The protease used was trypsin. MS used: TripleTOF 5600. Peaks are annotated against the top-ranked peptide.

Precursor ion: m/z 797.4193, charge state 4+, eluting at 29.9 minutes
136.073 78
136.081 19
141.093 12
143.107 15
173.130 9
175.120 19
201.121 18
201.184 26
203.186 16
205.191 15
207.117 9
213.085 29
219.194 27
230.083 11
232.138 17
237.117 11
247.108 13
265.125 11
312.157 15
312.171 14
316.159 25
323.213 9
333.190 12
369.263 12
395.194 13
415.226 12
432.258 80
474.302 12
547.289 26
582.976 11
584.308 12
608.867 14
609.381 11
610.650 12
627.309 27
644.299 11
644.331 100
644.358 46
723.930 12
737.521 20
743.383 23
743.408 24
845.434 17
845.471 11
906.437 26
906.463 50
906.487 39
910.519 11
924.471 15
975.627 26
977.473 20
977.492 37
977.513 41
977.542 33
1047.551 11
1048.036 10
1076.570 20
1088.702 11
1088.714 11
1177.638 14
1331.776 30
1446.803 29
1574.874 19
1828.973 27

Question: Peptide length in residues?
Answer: Peptide length = 23 residues.

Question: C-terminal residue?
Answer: That is arginine (R).

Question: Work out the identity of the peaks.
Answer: {"y1": 175.12, "y2": 232.14, "y3": 333.19, "y4": 432.26, "y5": 547.29, "y6": 644.33, "y7": 743.41, "y8": 906.46, "y9": 977.51, "y10": 1076.57, "y11": 1177.64, "b1": 737.52, "b1++": 369.26, "b3": 975.63, "b4": 1088.70, "b6": 1331.78, "y3-NH3": 316.16, "y4-NH3": 415.23, "y6-NH3": 627.31, "b11-H2O": 1828.97, "b13-NH3++": 1047.55, "int. VPD": 312.16}

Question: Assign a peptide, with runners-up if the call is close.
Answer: (+304.21)-K(+304.21)THIQDNQDGTYTVAYVPDVTGR
Estimated confidence: 99%